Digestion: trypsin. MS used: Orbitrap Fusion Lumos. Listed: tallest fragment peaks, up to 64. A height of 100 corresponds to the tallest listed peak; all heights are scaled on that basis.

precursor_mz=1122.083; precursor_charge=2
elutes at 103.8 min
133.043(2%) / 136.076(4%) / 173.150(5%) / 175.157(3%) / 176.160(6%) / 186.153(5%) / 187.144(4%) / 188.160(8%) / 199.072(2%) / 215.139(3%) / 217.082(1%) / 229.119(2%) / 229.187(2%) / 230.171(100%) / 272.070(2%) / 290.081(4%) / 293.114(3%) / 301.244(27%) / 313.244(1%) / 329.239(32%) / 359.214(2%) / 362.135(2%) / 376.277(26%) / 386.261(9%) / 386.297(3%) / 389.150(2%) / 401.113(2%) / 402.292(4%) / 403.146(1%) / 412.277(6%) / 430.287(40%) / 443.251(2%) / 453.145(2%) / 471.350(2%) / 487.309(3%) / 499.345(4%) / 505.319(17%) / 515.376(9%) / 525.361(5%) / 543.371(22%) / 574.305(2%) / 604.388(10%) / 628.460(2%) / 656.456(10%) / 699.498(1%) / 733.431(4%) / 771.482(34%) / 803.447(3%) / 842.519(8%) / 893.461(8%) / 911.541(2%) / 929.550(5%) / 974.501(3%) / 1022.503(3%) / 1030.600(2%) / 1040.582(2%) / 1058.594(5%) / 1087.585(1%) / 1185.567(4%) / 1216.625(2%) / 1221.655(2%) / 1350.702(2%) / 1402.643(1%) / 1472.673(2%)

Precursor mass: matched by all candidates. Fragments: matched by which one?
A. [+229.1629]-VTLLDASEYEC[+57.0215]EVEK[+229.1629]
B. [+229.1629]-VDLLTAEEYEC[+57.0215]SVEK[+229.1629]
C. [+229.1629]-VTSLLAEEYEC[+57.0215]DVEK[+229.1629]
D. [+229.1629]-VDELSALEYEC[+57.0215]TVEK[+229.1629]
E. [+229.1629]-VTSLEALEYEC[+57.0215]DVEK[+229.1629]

Option A, [+229.1629]-VTLLDASEYEC[+57.0215]EVEK[+229.1629]. b and y ions matched: 18 for A, 7 for B, 5 for C, 4 for D and 5 for E.

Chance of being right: 99%
Fragment assignments: [(230.17, "tag ion"), (430.29, "b2"), (771.48, "b5"), (329.24, "b1"), (301.24, "a1"), (376.28, "y1"), (543.37, "b3"), (505.32, "y2"), (656.46, "b4"), (604.39, "y3"), (515.38, "a3"), (842.52, "b6"), (893.46, "y5"), (412.28, "b2-H2O"), (929.55, "b7"), (1058.59, "b8"), (525.36, "b3-H2O"), (402.29, "a2"), (187.14, "int. TL-CO"), (733.43, "y4"), (136.08, "imm Y"), (290.08, "int. EC[+57.0215]"), (1185.57, "y7"), (293.11, "int. EY"), (1022.50, "y6"), (487.31, "y2-H2O"), (215.14, "int. TL"), (272.07, "int. EC[+57.0215]-H2O"), (1040.58, "b8-H2O"), (199.07, "int. SE-H2O"), (628.46, "a4"), (1472.67, "y10"), (1221.66, "b9"), (389.15, "int. C[+57.0215]EV"), (133.04, "imm C(cam)"), (1350.70, "b10"), (1030.60, "a8"), (911.54, "b7-H2O"), (229.12, "int. LD"), (443.25, "int. TLLD"), (453.15, "int. YEC[+57.0215]"), (403.15, "int. DASE"), (217.08, "int. SE")]